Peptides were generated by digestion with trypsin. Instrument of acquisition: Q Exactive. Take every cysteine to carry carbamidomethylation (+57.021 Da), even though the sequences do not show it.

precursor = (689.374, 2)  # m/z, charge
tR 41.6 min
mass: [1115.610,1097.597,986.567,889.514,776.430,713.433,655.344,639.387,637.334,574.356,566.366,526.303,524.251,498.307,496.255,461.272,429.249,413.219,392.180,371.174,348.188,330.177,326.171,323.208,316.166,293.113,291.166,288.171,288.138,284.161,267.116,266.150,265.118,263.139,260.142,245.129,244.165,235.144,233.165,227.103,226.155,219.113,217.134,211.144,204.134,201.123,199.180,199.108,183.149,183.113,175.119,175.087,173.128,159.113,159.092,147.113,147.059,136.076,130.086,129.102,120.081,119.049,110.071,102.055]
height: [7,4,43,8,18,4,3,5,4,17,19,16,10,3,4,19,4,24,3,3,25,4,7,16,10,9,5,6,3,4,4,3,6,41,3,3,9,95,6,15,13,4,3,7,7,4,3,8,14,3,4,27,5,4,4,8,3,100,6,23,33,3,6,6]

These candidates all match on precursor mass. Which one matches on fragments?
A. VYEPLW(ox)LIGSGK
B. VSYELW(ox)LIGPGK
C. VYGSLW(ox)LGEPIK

A - VYEPLW(ox)LIGSGK.

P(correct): 90%
Labelled peaks:
147.113,y1
204.134,y2
291.166,y3
348.188,y4
461.272,y5
574.356,y6
776.430,y7
889.514,y8
986.567,y9
1115.610,y10
263.139,b2
392.180,b3
129.102,y1-18
130.086,y1-17
330.177,y4-18
1097.597,y10-18
245.129,b2-18
235.144,a2
183.149,PL-28 internal
199.108,EP-28 internal
211.144,PL internal
227.103,EP internal
265.118,YE-28 internal
288.171,LW(ox)-28 internal
293.113,YE internal
316.166,LW(ox) internal
413.219,PLW(ox) internal
429.249,LW(ox)L internal
526.303,PLW(ox)L internal
639.387,PLW(ox)LI internal
102.055,imm. E
136.076,imm. Y
159.092,imm. W